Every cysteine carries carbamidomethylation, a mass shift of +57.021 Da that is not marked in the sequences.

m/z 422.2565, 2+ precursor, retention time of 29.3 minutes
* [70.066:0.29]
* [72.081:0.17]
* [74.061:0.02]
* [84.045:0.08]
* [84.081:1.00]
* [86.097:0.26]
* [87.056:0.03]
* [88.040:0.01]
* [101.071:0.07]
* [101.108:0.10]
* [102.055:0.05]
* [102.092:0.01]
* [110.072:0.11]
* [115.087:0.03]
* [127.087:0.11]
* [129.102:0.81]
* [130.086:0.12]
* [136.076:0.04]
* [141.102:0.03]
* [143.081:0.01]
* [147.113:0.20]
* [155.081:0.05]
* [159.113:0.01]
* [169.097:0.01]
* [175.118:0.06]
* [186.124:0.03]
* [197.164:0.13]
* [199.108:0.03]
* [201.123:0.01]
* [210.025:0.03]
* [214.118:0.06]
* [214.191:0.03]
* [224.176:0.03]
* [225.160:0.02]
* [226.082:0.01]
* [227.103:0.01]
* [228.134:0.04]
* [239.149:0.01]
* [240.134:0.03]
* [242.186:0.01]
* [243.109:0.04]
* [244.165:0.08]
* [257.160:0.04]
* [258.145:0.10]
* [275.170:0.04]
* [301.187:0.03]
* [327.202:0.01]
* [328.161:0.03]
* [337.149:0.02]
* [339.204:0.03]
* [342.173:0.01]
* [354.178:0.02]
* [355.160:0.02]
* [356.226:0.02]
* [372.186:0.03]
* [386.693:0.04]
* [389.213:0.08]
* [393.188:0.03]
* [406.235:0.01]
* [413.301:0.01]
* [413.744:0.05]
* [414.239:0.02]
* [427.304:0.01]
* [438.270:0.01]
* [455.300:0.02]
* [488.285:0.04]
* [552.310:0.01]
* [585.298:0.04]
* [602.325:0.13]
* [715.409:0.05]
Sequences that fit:
  KINVNQK, 99%
Monoisotopic mass: 842.4974 Da; Matched intensity: 70%; Cleavages seen: 6 of 6; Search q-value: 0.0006; Order not fixed by the main ion series: none
Fragment matches: 147.113 is y1, 275.170 is y2, 389.213 is y3, 488.285 is y4, 602.325 is y5, 715.409 is y6, 242.186 is b2, 356.226 is b3, 455.300 is b4, 129.102 is y1-H2O, 130.086 is y1-NH3, 257.160 is y2-H2O, 258.145 is y2-NH3, 372.186 is y3-NH3, 585.298 is y5-NH3, 224.176 is b2-H2O, 225.160 is b2-NH3, 339.204 is b3-NH3, 438.270 is b4-NH3, 552.310 is b5-NH3, 101.108 is a1, 214.191 is a2, 427.304 is a4, 413.744 is precursor-NH3²⁺, 327.202 is int(INV), 328.161 is int(NVN), 72.081 is imm. V, 84.045 is imm. Q-NH3, 84.081 is imm. K-NH3, 86.097 is imm. L/I, 87.056 is imm. N, 101.071 is imm. Q

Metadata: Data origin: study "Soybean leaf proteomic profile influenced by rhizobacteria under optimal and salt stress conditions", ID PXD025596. The biological material was derived from Glycine max. Recorded for this sample: material: leaf; setting: growth chamber, vermiculite; time: 28 days after planting. The digestion used trypsin. The instrument used was Q Exactive HF.